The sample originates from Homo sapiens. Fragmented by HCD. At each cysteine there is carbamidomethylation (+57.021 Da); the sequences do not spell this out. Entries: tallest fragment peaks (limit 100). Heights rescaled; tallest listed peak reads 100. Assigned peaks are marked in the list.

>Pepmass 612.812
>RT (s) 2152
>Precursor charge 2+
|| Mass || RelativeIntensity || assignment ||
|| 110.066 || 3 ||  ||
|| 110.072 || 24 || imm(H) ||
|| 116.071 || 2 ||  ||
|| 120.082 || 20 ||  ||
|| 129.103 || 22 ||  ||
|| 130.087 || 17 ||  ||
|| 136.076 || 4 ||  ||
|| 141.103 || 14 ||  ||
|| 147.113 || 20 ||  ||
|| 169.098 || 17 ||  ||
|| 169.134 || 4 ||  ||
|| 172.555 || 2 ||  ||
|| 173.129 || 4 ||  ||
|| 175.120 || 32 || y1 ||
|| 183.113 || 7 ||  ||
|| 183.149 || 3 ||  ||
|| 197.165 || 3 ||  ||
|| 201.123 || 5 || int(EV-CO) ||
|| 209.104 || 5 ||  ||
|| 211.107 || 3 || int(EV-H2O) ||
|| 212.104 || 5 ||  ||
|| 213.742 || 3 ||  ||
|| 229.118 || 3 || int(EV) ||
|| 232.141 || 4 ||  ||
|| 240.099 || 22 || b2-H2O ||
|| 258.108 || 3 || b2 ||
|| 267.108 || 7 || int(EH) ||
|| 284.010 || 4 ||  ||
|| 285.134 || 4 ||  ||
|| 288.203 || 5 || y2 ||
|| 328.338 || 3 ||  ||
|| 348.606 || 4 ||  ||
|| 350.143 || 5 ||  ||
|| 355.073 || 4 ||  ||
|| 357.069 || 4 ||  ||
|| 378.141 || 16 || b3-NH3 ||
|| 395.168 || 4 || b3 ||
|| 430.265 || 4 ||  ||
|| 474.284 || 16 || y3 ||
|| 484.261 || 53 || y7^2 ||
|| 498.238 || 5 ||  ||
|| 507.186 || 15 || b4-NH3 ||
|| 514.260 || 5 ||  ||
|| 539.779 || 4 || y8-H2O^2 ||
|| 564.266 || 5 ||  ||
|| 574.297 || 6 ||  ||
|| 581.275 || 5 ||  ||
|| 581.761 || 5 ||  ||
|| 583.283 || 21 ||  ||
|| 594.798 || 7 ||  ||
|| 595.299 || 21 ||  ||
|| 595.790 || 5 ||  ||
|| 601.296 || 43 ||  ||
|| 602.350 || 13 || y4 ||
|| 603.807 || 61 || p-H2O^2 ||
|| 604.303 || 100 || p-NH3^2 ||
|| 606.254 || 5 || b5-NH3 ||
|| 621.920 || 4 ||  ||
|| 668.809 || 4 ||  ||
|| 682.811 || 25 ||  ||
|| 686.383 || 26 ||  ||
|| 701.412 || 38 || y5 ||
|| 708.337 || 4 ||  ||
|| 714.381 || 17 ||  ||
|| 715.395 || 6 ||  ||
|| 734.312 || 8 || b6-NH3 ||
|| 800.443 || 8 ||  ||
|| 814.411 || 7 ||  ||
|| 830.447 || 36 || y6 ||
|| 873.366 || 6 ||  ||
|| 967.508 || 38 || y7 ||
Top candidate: QEHEVQWLR, high, 99%
PTMs: none; Molecular formula: C54H81N17O16; Calculated mass: 1223.6047 Da; Protein: TNF receptor-associated factor 2 (TRAF2, Q12933); Residues: 233-241; Precursor neutral mass: 1223.609 Da; Residues the ladder does not order: Q1-E2